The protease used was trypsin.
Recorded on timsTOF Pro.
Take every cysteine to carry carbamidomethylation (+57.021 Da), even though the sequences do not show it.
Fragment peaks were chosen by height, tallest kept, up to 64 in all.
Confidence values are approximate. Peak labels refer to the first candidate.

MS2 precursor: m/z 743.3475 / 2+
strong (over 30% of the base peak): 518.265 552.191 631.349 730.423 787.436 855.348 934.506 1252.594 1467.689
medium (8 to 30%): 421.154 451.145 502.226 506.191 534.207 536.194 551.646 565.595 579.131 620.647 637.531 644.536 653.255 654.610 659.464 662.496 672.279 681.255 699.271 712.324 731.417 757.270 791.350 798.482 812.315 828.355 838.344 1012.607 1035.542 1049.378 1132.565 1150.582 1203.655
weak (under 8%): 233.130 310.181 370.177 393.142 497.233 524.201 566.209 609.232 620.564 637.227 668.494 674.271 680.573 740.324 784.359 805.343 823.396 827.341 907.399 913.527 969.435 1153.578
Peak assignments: 518.265 -> y5 | 631.349 -> y6 | 730.423 -> y7 | 787.436 -> y8 | 934.506 -> y9 | 1035.542 -> y10 | 1150.582 -> y11 | 451.145 -> b4 | 552.191 -> b5 | 855.348 -> b8 | 1132.565 -> y11-H2O | 681.255 -> b6-H2O
Top hit: DGYDTFGVISAQGR
Certainty: 0.99
PTMs: none | Molecular formula: C64H96N18O23 | Precursor mass error: -6.1 ppm | Bonds covered: 7 of 13 | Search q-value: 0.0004 | Order taken from the database: D1-Y3, S10-R14